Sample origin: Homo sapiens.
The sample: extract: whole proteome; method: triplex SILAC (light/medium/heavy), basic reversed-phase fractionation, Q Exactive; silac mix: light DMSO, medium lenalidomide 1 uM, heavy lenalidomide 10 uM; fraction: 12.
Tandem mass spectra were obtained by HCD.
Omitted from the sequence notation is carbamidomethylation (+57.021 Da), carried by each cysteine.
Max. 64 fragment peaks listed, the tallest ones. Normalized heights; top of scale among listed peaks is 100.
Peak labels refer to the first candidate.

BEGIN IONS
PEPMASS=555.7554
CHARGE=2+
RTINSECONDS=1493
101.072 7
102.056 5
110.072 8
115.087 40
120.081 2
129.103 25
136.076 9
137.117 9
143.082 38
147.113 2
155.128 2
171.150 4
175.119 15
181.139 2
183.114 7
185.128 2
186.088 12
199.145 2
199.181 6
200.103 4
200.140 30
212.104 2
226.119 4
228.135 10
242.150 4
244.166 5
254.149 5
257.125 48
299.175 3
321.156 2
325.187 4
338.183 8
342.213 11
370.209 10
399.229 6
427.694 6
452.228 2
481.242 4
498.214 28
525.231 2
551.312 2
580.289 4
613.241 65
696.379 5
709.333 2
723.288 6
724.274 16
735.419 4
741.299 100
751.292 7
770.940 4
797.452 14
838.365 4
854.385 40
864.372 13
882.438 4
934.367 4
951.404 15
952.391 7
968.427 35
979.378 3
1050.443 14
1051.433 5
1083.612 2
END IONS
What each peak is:
- 175.119: y1
- 338.183: y2
- 498.214: y3
- 613.241: y4
- 741.299: y5
- 854.385: y6
- 427.694: y6^2
- 968.427: y7
- 143.082: b2
- 257.125: b3
- 370.209: b4
- 321.156: y2-17
- 723.288: y5-18
- 724.274: y5-17
- 951.404: y7-17
- 481.242: b5-17
- 115.087: a2
- 342.213: a4
- 186.088: int. AN
- 200.140: int. NL-28
- 228.135: int. NL
- 242.150: int. LQ
- 299.175: int. ANL
- 101.072: imm. Q
- 136.076: imm. Y
Best hit: AANLQDCYR, high
Mods: only the fixed ones
Molecular formula: C45H71N15O16S
Calculated monoisotopic mass: 1109.4924 Da
Bonds covered: 7 of 8
From protein: DNA mismatch repair protein Msh2 (MSH2, P43246)
Protein positions: 398-406
Organism: Homo sapiens
Observed mass: 1109.496 Da
Residues the ladder does not order: none